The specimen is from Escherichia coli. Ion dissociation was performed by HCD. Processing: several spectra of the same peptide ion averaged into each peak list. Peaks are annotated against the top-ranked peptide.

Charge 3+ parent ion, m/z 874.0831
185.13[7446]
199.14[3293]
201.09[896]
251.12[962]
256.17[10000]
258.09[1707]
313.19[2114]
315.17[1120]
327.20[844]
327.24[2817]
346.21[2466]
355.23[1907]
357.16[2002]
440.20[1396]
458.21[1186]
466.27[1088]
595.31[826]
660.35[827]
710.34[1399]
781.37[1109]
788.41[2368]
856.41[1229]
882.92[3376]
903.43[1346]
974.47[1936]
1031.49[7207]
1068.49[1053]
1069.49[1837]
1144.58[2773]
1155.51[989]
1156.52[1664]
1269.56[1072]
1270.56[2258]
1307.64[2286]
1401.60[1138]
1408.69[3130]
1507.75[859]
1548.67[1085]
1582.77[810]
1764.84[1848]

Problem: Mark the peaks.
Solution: [(256.17, "b3"), (185.13, "b2"), (1031.49, "y10"), (882.92, "y16++"), (1408.69, "y13"), (327.24, "a4"), (1144.58, "y11"), (788.41, "y7"), (1307.64, "y12"), (313.19, "internal AAVA"), (357.16, "internal PC[Carbamidomethyl]V"), (974.47, "y9"), (355.23, "b4"), (1764.84, "y16"), (258.09, "internal PC[Carbamidomethyl]"), (903.43, "y8"), (856.41, "b9"), (458.21, "internal PC[Carbamidomethyl]VT"), (466.27, "y3"), (201.09, "internal AE"), (1507.75, "y14"), (660.35, "y5")]

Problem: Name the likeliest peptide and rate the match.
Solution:
1. IAAVAEDGEPC[Carbamidomethyl]VTYIGADGAGHY[Carbamidomethyl]VK (99%)

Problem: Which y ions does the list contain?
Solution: y3, y5, y7, y8, y9, y10, y11, y12, y13, y14 and y16.

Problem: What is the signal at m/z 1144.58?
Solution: Peak m/z 1144.58 -> y11: the last 11 residues (IGADGAGHYVK), charge 1+.